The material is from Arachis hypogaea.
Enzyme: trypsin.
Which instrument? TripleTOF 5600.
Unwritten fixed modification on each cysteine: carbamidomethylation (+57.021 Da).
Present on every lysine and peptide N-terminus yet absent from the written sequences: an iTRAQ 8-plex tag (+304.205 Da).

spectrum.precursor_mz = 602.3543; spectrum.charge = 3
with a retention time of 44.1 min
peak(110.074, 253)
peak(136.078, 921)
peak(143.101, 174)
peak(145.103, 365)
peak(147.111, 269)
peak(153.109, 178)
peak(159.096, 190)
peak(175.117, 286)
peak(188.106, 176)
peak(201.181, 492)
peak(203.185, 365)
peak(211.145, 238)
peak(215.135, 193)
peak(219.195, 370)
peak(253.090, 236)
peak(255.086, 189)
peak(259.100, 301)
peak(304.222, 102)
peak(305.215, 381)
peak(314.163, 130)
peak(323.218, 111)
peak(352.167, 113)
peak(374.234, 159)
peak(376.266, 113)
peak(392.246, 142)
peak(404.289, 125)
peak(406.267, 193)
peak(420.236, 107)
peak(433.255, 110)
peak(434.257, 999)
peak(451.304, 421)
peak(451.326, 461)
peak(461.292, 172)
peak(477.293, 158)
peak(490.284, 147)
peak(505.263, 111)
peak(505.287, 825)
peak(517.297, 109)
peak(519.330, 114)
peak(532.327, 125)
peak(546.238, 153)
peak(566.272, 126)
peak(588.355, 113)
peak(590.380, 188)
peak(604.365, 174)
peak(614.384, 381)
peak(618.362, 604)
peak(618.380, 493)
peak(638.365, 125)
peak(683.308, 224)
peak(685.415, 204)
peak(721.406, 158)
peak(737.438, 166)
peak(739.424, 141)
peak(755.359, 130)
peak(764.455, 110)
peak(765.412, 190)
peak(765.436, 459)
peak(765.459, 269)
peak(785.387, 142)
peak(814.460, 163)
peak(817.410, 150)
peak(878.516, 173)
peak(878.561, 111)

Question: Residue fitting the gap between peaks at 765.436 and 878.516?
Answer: The peaks are 113.080 apart, matching leucine or isoleucine (L/I) with residue mass 113.084.

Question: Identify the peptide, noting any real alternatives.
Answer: EAIFLIEAYK
Match probability: 99%
Next best: none close

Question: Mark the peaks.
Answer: {"b1": 434.257, "imm(Y)": 136.078, "b2": 505.287, "b3": 618.380, "y1": 451.326, "b4": 765.436, "y2": 614.384, "cleaved tag": 305.215, "y3": 685.415, "a1": 406.267, "a3": 590.380, "b5": 878.516, "y4": 814.460, "a2": 477.293}

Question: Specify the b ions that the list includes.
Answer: b1, b2, b3, b4 and b5.

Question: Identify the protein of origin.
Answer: DUF3700 domain-containing protein (Ahy_B03g066385, A0A445A441), residues 105 to 114; the same sequence is also encoded elsewhere (other genes: 1).